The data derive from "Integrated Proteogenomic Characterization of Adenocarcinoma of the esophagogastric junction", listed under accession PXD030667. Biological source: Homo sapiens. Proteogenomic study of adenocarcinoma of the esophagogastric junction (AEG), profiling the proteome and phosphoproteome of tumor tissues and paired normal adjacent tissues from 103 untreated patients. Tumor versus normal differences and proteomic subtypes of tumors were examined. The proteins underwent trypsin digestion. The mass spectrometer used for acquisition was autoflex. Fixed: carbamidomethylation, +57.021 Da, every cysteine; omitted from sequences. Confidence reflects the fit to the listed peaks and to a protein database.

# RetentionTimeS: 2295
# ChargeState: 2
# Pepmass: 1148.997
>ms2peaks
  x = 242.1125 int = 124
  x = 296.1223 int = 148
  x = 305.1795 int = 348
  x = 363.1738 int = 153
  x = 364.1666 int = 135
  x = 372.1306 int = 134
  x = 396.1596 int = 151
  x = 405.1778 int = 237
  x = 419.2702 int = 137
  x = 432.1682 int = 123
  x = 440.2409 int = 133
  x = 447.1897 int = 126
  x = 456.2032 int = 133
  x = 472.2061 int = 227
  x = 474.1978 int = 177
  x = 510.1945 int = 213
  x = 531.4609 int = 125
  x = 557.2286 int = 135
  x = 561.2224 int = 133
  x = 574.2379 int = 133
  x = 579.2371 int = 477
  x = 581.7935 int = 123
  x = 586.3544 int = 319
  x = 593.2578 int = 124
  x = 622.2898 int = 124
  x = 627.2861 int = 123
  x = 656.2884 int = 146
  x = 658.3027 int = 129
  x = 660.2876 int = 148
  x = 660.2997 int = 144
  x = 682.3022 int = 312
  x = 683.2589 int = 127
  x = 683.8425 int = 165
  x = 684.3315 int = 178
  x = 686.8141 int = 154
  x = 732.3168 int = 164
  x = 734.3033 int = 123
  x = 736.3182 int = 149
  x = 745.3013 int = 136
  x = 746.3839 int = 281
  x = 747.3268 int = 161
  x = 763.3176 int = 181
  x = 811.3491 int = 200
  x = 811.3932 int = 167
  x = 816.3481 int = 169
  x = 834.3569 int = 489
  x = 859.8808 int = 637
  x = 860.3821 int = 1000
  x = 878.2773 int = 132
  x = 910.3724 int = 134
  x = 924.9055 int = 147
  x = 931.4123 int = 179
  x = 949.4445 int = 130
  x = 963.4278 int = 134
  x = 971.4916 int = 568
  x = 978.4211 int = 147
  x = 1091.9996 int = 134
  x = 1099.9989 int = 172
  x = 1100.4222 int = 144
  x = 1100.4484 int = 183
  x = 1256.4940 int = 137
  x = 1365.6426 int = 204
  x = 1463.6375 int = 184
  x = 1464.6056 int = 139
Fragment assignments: y3 +GTK (305.18); y6 +PAL (586.35); y7 +C (746.38); y10 +PGA (971.49); y16 (1463.64); y16^2+ (732.32); y18^2+ +SA (811.35); y19^2+ +P (859.88); b6 (579.24); b8 +PS (763.32); b9 +A (834.36); b10 +P (931.41); y16-H3PO4 (1365.64); b6-H2O (561.22); b8-H2O (745.30); b9-H2O (816.35); precursor-H3PO4^2+ (1100.00); y19^2+ iso1 (860.38)
Candidate: SSFGAEPSAPGGGGS(ph)PGACPALGTK
Est. probability: 90%
Elemental formula: C93H146N27O37PS
Bond coverage: 9 of 24
Protein's organism: Homo sapiens
Observed mass: 2295.979 Da
Cleavage: one end was not made by the enzyme